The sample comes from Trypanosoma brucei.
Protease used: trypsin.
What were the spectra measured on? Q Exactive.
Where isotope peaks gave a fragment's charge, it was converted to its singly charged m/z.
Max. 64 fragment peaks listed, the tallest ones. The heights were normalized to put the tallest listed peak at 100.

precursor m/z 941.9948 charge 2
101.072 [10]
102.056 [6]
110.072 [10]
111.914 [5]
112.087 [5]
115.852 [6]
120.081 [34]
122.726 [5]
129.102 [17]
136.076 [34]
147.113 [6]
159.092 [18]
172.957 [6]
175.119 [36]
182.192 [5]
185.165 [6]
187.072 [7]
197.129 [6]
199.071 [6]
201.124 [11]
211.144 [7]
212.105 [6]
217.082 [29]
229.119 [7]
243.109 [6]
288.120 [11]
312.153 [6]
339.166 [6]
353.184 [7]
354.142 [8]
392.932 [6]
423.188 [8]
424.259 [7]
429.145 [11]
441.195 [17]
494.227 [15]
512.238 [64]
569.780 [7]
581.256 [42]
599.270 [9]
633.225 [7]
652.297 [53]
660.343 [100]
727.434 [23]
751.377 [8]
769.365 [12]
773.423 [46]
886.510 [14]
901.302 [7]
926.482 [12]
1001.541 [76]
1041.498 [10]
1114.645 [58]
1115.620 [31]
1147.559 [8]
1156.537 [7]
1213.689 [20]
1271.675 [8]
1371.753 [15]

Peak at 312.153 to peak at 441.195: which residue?
Spacing 129.042 -> glutamate (E), residue mass 129.043.

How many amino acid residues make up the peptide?
It contains 18 residues.

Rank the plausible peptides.
[-17.0265]-QLSEASAVIDLLGNNSIR
ID confidence: firm, 99%

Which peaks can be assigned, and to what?
101.07 → immonium Q
102.06 → immonium E
112.09 → immonium R-NH3
175.12 → y1
197.13 → a2
199.07 → internal SE-H2O
201.12 → internal LS
217.08 → internal SE
229.12 → internal ID
288.12 → internal SEA
312.15 → b3
423.19 → b4-H2O
441.20 → b4
494.23 → b5-H2O
512.24 → b5
581.26 → b6-H2O
599.27 → b6
652.30 → b7-H2O
660.34 → y6
751.38 → b8-H2O
769.37 → b8
773.42 → y7
886.51 → y8
1001.54 → y9
1213.69 → y11
1371.75 → y13